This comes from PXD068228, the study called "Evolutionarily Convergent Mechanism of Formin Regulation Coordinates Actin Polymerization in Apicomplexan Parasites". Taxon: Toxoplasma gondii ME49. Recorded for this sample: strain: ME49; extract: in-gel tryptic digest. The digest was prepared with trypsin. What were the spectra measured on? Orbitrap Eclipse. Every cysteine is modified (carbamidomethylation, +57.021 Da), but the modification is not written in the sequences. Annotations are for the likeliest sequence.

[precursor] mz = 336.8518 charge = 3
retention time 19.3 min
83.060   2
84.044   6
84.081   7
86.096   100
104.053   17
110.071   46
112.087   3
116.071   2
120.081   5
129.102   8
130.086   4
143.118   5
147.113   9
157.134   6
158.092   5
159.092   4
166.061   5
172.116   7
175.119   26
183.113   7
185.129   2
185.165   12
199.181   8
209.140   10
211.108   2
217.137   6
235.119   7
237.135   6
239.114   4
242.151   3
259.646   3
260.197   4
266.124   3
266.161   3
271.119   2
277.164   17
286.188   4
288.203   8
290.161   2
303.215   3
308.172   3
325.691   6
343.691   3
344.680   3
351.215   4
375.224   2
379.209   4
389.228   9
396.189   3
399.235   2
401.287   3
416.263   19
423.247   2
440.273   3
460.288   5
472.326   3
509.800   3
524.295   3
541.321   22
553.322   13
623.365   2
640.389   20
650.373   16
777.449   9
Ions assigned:
mz,ion
175.119,y1 +R
288.203,y2 +L
416.263,y3 +Q
553.322,y4 +H
277.164,y4²⁺
650.373,y5 +P
325.691,y5²⁺
158.092,y1-NH3
399.235,y3-NH3
217.137,a2
235.119,internal PH
242.151,internal QL
266.124,internal HQ
379.209,internal HQL
84.044,Imm-Q-NH3
86.096,Imm-L/I
104.053,Imm-M
110.071,Imm-H
112.087,Imm-R-NH3
Call: MLNPHQLR (almost certain, 99%)
Modified residues: none; Elemental formula: C43H73N15O11S; Explained intensity: 56%; Protein's organism: Toxoplasma gondii; Residues whose order the peaks leave open: M1-N3
Another precursor seems to contribute: VLIAGIHVTHKR, 4+, precursor 336.71. Ions: y2 303.215, y3 440.273, y4 541.321, y5 640.389, y6 777.449